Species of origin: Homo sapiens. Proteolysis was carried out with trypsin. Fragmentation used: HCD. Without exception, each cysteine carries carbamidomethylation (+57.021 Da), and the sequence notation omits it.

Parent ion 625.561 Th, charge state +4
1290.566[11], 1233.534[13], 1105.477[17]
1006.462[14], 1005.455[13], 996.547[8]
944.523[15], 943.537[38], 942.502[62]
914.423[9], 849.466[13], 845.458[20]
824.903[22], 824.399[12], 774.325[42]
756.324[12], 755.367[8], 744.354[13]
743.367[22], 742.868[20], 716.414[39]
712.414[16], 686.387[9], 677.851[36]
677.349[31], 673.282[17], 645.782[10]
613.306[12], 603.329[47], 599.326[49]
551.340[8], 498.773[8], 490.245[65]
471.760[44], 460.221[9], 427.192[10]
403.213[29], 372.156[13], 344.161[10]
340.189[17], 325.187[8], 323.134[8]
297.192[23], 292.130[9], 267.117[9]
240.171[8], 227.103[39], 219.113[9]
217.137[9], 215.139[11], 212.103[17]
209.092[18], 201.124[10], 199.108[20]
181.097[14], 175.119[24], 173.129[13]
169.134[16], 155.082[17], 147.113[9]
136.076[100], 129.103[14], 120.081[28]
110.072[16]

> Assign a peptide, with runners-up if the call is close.
1. EREEETPAYQGPGIPELLSPMR, 99%

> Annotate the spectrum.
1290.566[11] b11, 1233.534[13] b10, 1105.477[17] b9
1006.462[14] ?, 1005.455[13] ?, 996.547[8] ?
944.523[15] ?, 943.537[38] ?, 942.502[62] y8
914.423[9] ?, 849.466[13] ?, 845.458[20] y7
824.903[22] ?, 824.399[12] ?, 774.325[42] b6
756.324[12] b6-H2O, 755.367[8] ?, 744.354[13] ?
743.367[22] ?, 742.868[20] ?, 716.414[39] y6
712.414[16] ?, 686.387[9] ?, 677.851[36] ?
677.349[31] ?, 673.282[17] b5, 645.782[10] b11^2+
613.306[12] ?, 603.329[47] y5, 599.326[49] ?
551.340[8] ?, 498.773[8] ?, 490.245[65] y4
471.760[44] y8^2+, 460.221[9] internal PAYQ, 427.192[10] b7-H2O^2+
403.213[29] y3, 372.156[13] ?, 344.161[10] ?
340.189[17] internal IPE, 325.187[8] internal GPGI, 323.134[8] ?
297.192[23] ?, 292.130[9] internal YQ, 267.117[9] ?
240.171[8] ?, 227.103[39] internal PE, 219.113[9] ?
217.137[9] ?, 215.139[11] ?, 212.103[17] internal GPG
209.092[18] internal PE-H2O, 201.124[10] internal LS, 199.108[20] internal TP
181.097[14] internal TP-H2O, 175.119[24] y1, 173.129[13] internal LS-CO
169.134[16] ?, 155.082[17] internal GP, 147.113[9] ?
136.076[100] immonium Y, 129.103[14] ?, 120.081[28] ?
110.072[16] ?

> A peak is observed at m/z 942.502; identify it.
The signal at m/z 942.502 corresponds to y8, namely the last 8 residues (PELLSPMR), charge 1+.